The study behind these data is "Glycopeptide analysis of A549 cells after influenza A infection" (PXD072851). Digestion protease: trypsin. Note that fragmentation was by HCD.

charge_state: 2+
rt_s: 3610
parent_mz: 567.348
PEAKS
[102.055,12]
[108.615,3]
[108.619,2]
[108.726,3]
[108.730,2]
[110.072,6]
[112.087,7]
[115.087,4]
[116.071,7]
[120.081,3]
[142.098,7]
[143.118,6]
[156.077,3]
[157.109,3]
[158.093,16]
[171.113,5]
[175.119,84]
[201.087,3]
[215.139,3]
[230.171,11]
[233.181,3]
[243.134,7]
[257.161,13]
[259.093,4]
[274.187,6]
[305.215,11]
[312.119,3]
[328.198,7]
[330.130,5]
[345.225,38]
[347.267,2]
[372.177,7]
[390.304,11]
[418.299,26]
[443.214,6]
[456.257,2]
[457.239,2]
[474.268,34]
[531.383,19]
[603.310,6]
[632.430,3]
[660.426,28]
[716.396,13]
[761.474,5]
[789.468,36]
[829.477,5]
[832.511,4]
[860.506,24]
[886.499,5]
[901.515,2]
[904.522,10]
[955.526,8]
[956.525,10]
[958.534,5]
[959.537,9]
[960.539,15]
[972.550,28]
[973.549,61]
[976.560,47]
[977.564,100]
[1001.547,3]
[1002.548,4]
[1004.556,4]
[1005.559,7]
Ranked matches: {"(tmtpro)-LLEEAVR": 0.99}
Modifications: a TMTpro tag on the N-terminus
Chemical formula: C44[13C]7H89N11[15N]2O15
Intensity explained: 55%
Bonds covered: 6 of 6
Neutral mass: 1132.681 Da
Labelled peaks: 175.119 [y1]; 274.187 [y2]; 345.225 [y3]; 474.268 [y4]; 603.310 [y5]; 716.396 [y6]; 418.299 [b1]; 531.383 [b2]; 660.426 [b3]; 789.468 [b4]; 860.506 [b5]; 157.109 [y1-H2O]; 158.093 [y1-NH3]; 257.161 [y2-NH3]; 328.198 [y3-NH3]; 456.257 [y4-H2O]; 457.239 [y4-NH3]; 390.304 [a1]; 632.430 [a3]; 761.474 [a4]; 832.511 [a5]; 143.118 [internal AV-CO]; 171.113 [internal AV]; 201.087 [internal EA]; 215.139 [internal LE-CO]; 243.134 [internal LE]; 259.093 [internal EE]; 312.119 [internal EEA-H2O]; 330.130 [internal EEA]; 372.177 [internal LEE]; 443.214 [internal LEEA]; 102.055 [imm(E)]; 112.087 [imm(R-NH3)]; 305.215 [intact tag]